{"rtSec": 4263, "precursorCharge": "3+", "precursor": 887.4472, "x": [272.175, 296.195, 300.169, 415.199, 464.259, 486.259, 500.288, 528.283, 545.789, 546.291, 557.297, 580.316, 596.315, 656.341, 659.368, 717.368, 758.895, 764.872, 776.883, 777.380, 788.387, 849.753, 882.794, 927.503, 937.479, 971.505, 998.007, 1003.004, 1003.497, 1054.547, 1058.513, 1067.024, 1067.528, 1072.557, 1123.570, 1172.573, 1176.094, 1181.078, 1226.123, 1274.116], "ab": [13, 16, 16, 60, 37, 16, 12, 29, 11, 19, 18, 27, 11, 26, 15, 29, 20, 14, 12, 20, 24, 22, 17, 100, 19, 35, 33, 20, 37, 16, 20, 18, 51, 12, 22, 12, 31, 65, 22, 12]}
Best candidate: IWDLQMDNKPVETYPIHEYLR, 99%
PTMs: none
Molecular formula: C122H182N30O35S
Calculated monoisotopic mass: 2659.3105 Da
Bonds covered: 12 of 20
Observed mass: 2659.320 Da
Order not fixed by the main ion series: D7-K9, P10-E12, P15-I16, E18-R21
Labelled peaks: 927.503 y_7 | 1181.078 y_19(2+) | 415.199 b_3 | 464.259 y_7(2+) | 1003.497 y_16(2+)+i | 717.368 y_5 | 528.283 b_4 | 580.316 y_4 | 656.341 b_5 | 849.753 y_20(3+) | 1123.570 y_18(2+) | 1058.513 y_17-NH3(2+) | 1003.004 y_16(2+) | 777.380 b_13-NH3(2+) | 758.895 y_12(2+) | 937.479 y_15(2+) | 1067.024 y_17(2+) | 300.169 b_2 | 272.175 a_2 | 1172.573 y_19-NH3(2+) | 1072.557 y_8-H2O | 500.288 a_4 | 776.883 b_13-H2O(2+) | 1274.116 y_20(2+) | 545.789 y_8(2+) | 596.315 y_9(2+)

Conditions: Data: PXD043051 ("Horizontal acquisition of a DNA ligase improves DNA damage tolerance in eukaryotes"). This sample is of Adineta vaga origin. Sample conditions: material: whole animal soluble protein extract. Proteolysis: trypsin. Instrument of acquisition: timsTOF Pro.